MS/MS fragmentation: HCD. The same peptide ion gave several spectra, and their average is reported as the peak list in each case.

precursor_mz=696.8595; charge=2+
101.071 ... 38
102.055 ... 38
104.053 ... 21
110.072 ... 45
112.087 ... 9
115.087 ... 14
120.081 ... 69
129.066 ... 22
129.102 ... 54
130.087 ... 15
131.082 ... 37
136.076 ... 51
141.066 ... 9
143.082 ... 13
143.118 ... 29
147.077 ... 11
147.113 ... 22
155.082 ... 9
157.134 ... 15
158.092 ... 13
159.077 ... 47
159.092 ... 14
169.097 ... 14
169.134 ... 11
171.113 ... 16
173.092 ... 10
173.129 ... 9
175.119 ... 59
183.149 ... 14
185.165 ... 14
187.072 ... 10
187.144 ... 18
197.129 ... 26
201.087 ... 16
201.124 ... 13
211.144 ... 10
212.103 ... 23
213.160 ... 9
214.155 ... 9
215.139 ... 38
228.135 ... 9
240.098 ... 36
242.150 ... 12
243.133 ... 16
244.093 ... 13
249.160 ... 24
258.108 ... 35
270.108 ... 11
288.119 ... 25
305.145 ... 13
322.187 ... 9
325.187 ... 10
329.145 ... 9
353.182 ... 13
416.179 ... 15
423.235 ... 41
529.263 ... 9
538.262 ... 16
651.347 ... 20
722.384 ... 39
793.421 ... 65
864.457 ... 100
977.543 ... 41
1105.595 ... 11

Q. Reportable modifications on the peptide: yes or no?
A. Nope.

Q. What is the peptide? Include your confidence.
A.
* SAEQLAAALDTFR, secure

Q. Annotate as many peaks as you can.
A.
ion	m/z
y1	175.119
y2	322.187
y3	423.235
y4	538.262
y5	651.347
y6	722.384
y7	793.421
y8	864.457
y9	977.543
y10	1105.595
b2	159.077
b3	288.119
b4	416.179
b5	529.263
y1-NH3	158.092
y6-NH3++	353.182
b2-H2O	141.066
b3-H2O	270.108
a2	131.082
int AA-CO	115.087
int AA	143.082
int AE-CO	173.092
int AE	201.087
int QL-CO	214.155
int EQ-H2O	240.098
int QL	242.150
int EQ	258.108
int AEQ	329.145
imm Q	101.071
imm E	102.055
imm R-NH3	112.087
imm F	120.081

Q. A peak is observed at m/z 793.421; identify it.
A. Peak at m/z 793.421, assigned y7: the last 7 residues (AALDTFR), charge 1+.

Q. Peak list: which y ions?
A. y1, y2, y3, y4, y5, y6, y7, y8, y9 and y10.